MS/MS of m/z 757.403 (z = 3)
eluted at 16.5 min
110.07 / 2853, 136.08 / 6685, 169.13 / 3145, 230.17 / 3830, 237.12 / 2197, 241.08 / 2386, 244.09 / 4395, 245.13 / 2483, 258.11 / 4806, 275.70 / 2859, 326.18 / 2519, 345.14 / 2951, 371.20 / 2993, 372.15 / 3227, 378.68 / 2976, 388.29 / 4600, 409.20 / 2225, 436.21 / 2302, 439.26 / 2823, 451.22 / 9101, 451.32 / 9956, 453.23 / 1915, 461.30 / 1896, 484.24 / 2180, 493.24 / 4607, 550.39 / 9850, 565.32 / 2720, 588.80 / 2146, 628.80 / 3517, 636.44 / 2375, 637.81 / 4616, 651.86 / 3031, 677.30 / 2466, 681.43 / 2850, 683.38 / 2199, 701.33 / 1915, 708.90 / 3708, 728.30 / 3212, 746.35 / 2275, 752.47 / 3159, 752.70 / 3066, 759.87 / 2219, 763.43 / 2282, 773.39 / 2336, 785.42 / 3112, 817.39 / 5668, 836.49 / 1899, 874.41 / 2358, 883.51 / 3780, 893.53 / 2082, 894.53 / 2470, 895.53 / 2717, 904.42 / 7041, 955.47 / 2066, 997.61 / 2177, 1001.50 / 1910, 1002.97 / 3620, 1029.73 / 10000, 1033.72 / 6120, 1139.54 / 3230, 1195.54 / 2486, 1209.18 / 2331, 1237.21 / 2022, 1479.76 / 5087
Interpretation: QELPFMATENIIMAMVK(tmtpro)
Reliability: 99%
Modified residues: a TMTpro tag on K17; Chemical formula: C95[13C]7H169N21[15N]2O28S3; Matched intensity: 29%; Backbone bonds with an ion: 9 of 16; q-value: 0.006; Protein match: Adenylosuccinate lyase (ADSL, P30566); Residues: 375-391; Species: Homo sapiens; Measured neutral mass: 2269.187 Da
Peak annotations:
| m/z | ion |
|---|---|
| 451.32 | y1 |
| 550.39 | y2 |
| 275.70 | y2++ |
| 681.43 | y3 |
| 752.47 | y4 |
| 883.51 | y5 |
| 258.11 | b2 |
| 371.20 | b3 |
| 746.35 | b6 |
| 817.39 | b7 |
| 241.08 | b2-NH3 |
| 451.22 | b4-NH3 |
| 345.14 | internal TEN |
| 677.30 | internal PFMATE |

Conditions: The biological source of the sample is Homo sapiens. Sample details: run type: fraction series; material: spinal cord tissue; extract: high-pH reversed-phase peptide fraction; fraction: 06. The proteins had been digested by trypsin. Run on Orbitrap Astral, fragmented with HCD.